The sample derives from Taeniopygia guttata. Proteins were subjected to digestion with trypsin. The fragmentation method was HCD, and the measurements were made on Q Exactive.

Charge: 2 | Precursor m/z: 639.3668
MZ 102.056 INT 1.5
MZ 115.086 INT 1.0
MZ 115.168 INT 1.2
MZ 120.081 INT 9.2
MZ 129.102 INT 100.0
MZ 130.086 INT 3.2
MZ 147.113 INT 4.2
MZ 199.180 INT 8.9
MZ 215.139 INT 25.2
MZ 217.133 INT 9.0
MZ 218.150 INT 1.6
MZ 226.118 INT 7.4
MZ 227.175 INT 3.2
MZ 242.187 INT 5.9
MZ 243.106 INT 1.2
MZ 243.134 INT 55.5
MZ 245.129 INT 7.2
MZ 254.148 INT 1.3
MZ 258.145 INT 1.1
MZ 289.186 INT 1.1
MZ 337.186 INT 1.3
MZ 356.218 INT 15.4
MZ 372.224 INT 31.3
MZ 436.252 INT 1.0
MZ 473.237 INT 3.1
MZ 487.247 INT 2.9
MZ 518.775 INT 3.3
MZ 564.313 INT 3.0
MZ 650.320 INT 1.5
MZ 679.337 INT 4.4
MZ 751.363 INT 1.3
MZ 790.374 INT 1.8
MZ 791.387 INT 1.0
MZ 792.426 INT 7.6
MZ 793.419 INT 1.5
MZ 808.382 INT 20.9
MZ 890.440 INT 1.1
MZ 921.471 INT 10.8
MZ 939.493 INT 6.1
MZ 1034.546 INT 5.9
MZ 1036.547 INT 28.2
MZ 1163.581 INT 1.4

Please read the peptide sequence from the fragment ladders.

The precursor is at m/z 639.3668, its charge is 2+, and its neutral mass is 1276.719 Da.

Take water plus a proton (19.018) as the start and read the y series from the C-terminus:
y1 147.113: +128.095 = K
y2 218.150: +71.037 = A
y3 289.186: +71.036 = A
y4 436.252: +147.066 = F
y5 564.313: +128.061 = Q
y6 679.337: +115.024 = D
y7 792.426: +113.089 = L/I
y8 939.493: +147.067 = F
y9 1036.547: +97.054 = P
From the end of the y ladder to the whole peptide (MH+): 241.18 = a gap, perhaps K + L/I

These singly charged ions give only part of the sequence: [gap 241.18]PFLDQFAAK. L = Leu or Ile.

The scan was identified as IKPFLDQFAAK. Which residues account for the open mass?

241.18 Da is IK, whose residues add up to 241.179.
The whole peptide comes to 1276.718 Da, against 1276.719 measured.

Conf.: 99%
Annotation: 120.081 -> imm. F, 129.102 -> y1-H2O, 130.086 -> y1-NH3, 147.113 -> y1, 218.150 -> y2, 242.187 -> b2, 289.186 -> y3, 436.252 -> y4, 473.237 -> internal-PFLD, 518.775 -> y9++, 564.313 -> y5, 679.337 -> y6, 792.426 -> y7, 921.471 -> y8-H2O, 939.493 -> y8, 1036.547 -> y9
Another precursor seems to contribute: IELLGTYDPQK [z=2] - 243.134 -> b2, 356.218 -> b3, 372.224 -> y3, 487.247 -> y4, 751.363 -> y6, 808.382 -> y7, 1034.546 -> y9